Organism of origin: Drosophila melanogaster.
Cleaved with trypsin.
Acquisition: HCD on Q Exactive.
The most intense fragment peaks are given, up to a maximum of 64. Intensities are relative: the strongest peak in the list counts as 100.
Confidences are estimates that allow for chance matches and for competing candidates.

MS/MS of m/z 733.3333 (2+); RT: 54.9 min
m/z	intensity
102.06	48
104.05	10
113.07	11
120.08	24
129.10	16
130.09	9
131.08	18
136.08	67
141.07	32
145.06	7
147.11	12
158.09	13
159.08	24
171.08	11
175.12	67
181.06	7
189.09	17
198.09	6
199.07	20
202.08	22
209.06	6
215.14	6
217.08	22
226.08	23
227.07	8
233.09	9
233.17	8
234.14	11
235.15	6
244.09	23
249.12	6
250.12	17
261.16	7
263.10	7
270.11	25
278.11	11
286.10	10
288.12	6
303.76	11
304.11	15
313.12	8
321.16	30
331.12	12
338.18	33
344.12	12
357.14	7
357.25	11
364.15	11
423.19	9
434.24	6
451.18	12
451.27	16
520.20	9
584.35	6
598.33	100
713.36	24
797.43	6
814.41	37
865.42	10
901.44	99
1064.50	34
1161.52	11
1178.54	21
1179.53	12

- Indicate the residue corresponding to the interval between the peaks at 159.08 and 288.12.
  Here the gap is 129.04, a match for glutamate (E) with its residue mass of 129.04.

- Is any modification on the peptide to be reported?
  No, none.

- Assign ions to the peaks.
  - 175.12: y1 +R
- 338.18: y2 +Y
- 451.27: y3 +I
- 598.33: y4 +F
- 713.36: y5 +D
- 814.41: y6 +T
- 901.44: y7 +S
- 1064.50: y8 +Y
- 1178.54: y9 +N
- 159.08: b2 +AS
- 288.12: b3 +E
- 158.09: y1-NH3
- 321.16: y2-NH3
- 434.24: y3-NH3
- 1161.52: y9-NH3
- 141.07: b2-H2O
- 270.11: b3-H2O
- 131.08: a2
- 171.08: int ST-H2O
- 189.09: int ST
- 199.07: int SE-H2O
- 217.08: int SE
- 226.08: int EN-H2O
- 233.17: int FI-CO
- 244.09: int EN
- 250.12: int NY-CO
- 261.16: int FI
- 263.10: int DF
- 278.11: int NY
- 286.10: int STD-H2O
- 304.11: int STD
- 331.12: int SEN
- 364.15: int TDF
- 451.18: int STDF
- 102.06: immonium E
- 120.08: immonium F
- 136.08: immonium Y

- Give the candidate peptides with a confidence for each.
  1) ASENYSTDFIYR | 99%

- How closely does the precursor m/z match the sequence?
  Since the calculated m/z is 733.3333, the error works out to -0.1 ppm.

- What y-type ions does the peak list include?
  y1, y2, y3, y4, y5, y6, y7, y8 and y9.

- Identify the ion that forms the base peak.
  m/z 598.33 is labelled y4, which refers to the last 4 residues (FIYR), charge 1+.